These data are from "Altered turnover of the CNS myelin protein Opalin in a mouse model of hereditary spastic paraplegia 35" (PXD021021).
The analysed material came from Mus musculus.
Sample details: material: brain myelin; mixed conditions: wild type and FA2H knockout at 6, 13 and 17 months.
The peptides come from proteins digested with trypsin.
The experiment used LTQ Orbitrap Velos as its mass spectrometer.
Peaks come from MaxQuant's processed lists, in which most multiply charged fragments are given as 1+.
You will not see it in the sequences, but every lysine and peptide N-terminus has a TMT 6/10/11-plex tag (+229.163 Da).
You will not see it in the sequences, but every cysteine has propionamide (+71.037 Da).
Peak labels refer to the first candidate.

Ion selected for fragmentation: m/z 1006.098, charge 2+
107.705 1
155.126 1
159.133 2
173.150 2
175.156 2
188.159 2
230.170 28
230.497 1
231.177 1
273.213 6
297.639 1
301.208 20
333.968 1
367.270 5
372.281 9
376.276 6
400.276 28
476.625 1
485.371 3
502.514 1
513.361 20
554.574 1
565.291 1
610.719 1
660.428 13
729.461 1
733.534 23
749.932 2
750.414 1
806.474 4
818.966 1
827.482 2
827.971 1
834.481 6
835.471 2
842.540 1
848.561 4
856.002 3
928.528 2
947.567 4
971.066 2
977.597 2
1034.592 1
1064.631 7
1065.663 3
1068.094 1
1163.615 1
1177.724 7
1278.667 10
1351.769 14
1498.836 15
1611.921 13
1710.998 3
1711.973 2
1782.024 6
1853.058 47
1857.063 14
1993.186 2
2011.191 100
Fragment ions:
ion	m/z
y1	376.276
y2	733.534
y3	848.561
y4	977.597
y5	1064.631
y6	1177.724
y7	1351.769
y8	1498.836
y8 2+	749.932
y9	1611.921
y9 2+	806.474
y10	1710.998
y10 2+	856.002
b1	301.208
b2	400.276
b3	513.361
b4	660.428
b5	834.481
b6	947.567
b7	1034.592
b9	1278.667
a1	273.213
a2	372.281
a3	485.371
parent	2011.191
whole tag	230.170
Suggested sequence: AVLFCLSEDKK - 0.99
Modifications: only the fixed ones | Chemical formula: C83[13C]12H158N17[15N]3O24S | Monoisotopic mass: 2010.1792 Da | Cleavages seen: 10 of 10 | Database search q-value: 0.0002 | Species: Mus musculus | Observed mass: 2010.181 Da